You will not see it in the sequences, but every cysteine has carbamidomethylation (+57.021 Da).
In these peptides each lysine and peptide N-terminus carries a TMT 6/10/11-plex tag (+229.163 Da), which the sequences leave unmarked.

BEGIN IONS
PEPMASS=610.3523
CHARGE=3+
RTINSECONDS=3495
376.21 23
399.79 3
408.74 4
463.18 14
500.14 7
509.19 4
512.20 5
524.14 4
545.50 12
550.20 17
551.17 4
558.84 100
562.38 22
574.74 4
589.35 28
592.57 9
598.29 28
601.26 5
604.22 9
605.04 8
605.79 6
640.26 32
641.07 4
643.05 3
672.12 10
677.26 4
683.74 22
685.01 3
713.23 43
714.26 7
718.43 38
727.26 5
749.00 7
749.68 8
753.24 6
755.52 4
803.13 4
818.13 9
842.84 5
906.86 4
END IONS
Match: SSVLTVSNVYSSK - 90%
Formula: C75[13C]8H139N17[15N]2O26
Theoretical neutral mass: 1828.0348 Da
Error: +0.2 ppm
Share of listed intensity explained: 66%
Bond coverage: 6 of 12
Measured neutral mass: 1828.035 Da
Ion assignments: 376.21 -> y1; 408.74 -> b6(2+); 463.18 -> y2; 509.19 -> b8(2+); 550.20 -> y3; 551.17 -> y3 isotope; 558.84 -> b9(2+); 598.29 -> b4-18 or y9-18(2+); 604.22 -> parent-18(3+); 640.26 -> b10(2+); 683.74 -> b11(2+); 713.23 -> y4; 714.26 -> y4 isotope; 718.43 -> b12-18(2+); 727.26 -> b12(2+)

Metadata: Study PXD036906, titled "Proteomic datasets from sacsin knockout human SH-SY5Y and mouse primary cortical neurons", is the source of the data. Sample origin: Mus musculus. Digestion: trypsin. Fragmentation was done with CID. Fragments were measured at unit resolution, so match them within 0.5 m/z.